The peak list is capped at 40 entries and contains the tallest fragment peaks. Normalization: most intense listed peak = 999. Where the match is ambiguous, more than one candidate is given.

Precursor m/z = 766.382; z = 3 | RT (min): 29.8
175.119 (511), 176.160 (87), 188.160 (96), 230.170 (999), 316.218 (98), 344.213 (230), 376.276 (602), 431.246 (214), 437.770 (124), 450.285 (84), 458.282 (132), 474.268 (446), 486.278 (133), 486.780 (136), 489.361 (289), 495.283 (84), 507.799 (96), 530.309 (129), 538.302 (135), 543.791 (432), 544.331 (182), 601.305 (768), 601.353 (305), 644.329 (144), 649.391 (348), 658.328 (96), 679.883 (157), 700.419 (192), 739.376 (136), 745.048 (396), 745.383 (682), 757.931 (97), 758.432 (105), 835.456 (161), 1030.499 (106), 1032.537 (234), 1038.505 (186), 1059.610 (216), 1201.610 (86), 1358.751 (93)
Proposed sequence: [+229.1629]-NSLGVRDDDNM[+15.9949]GEC[+57.0215]LK[+229.1629]
Confidence: 99%
PTMs: a TMT 6/10/11-plex tag on the N-terminus, oxidation on M11, carbamidomethylation on C14 and a TMT 6/10/11-plex tag on K16; Molecular formula: C87[13C]8H159N25[15N]2O34S2; Monoisotopic mass: 2296.1193 Da; Intensity explained: 68%; Precursor neutral mass: 2296.124 Da
Matched peaks: 230.170 [tag ion] | 316.218 [a1] | 344.213 [b1] | 376.276 [y1] | 431.246 [b2] | 486.278 [b7++] | 486.780 [b7++ iso1] | 489.361 [y2] | 543.791 [b8++] | 544.331 [b3] | 601.305 [b9++] | 601.353 [b4] | 649.391 [y3] | 658.328 [b10++] | 700.419 [b5] | 745.048 [p-CH4SO+++] | 745.383 [p-CH4SO+++ iso1] | 835.456 [y5] | 1032.537 [y7-CH4SO] | 1201.610 [b9]

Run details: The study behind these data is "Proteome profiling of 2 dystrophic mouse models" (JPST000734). The origin of the sample is Mus musculus. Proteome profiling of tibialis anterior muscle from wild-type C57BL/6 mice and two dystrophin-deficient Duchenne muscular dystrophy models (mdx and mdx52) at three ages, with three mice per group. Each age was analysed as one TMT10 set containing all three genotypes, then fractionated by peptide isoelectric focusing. Conditions of this sample: strain: C57BL/6 background; material: tibialis anterior muscle; health: mixed: healthy and Duchenne muscular dystrophy models; time: 80 weeks of age; multiplexed genotypes: wild type, mdx, mdx52 (3 mice each); fraction: IEF fraction 32. The digest was prepared with trypsin. MS/MS on Q Exactive, fragmentation by HCD.